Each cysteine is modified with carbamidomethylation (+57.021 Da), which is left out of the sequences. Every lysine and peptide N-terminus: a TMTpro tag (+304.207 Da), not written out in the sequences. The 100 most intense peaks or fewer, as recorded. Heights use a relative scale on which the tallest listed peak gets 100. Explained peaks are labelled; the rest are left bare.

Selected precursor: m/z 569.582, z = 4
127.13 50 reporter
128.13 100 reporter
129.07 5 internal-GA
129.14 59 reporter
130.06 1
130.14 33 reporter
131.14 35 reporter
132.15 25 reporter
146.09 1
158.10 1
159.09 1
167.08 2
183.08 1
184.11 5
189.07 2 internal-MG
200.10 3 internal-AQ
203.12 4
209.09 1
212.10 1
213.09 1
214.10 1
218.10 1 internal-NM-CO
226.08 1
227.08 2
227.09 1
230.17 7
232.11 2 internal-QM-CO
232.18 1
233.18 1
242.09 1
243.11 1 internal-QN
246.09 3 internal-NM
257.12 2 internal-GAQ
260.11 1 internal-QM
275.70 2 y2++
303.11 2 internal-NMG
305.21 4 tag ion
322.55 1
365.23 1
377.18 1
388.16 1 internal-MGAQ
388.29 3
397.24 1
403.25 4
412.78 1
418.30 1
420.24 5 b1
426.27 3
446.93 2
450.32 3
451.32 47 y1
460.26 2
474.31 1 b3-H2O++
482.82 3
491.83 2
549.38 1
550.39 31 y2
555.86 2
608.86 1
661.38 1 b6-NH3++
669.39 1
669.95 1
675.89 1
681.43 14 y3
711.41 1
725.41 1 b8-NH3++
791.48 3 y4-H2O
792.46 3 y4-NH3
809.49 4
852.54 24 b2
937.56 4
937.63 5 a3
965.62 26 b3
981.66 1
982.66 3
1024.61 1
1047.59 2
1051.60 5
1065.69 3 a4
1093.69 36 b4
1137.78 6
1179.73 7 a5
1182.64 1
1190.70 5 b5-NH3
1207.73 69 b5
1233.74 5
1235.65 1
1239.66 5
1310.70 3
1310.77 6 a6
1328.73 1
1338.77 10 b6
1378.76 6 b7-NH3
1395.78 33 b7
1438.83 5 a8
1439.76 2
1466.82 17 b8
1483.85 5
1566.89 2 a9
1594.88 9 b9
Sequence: DKLQNMGAQMVK
Match probability: 99%
Next best: none
Intensity explained: 86%
Backbone bonds with an ion: 11 of 11
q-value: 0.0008

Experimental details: The sample was digested using trypsin. Spectrometer: Orbitrap Exploris 480. Fragment m/z values are singly charged equivalents where a charge could be assigned, and as recorded otherwise.